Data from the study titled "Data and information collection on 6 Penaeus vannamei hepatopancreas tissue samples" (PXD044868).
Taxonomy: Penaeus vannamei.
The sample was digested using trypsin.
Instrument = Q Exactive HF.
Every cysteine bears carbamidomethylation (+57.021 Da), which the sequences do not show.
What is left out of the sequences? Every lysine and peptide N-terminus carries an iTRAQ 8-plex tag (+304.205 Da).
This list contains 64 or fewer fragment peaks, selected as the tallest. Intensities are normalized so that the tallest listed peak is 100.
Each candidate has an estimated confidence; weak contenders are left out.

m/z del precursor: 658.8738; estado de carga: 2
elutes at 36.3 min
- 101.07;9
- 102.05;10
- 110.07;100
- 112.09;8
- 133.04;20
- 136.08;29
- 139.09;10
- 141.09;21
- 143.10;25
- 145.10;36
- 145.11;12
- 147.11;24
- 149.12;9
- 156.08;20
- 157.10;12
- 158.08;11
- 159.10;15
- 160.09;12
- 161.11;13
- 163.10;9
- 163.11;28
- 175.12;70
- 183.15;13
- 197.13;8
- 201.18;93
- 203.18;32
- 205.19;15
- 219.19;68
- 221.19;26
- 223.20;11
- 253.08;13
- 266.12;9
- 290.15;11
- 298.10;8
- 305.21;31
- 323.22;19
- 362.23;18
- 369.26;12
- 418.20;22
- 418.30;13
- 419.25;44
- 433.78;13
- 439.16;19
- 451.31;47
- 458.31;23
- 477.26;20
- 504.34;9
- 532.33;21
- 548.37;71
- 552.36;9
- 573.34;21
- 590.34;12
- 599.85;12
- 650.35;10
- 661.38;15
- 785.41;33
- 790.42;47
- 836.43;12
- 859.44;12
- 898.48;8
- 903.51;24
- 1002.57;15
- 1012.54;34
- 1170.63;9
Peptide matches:
- NIPDDVLAR, probable, 95%
Mass error: -5.5 ppm | Explained intensity: 17% | Bonds covered: 5 of 8 | Protein match: Dipeptidase (C7M84_002357, A0A423TR38) | Location: 375-383 | Species: Penaeus vannamei
Labelled peaks:
immonium R-NH3 112.09
y1 175.12
b1 419.25
y4 458.31
a2 504.34
b2 532.33
y5 573.34
y7 785.41
b5 859.44
y8 898.48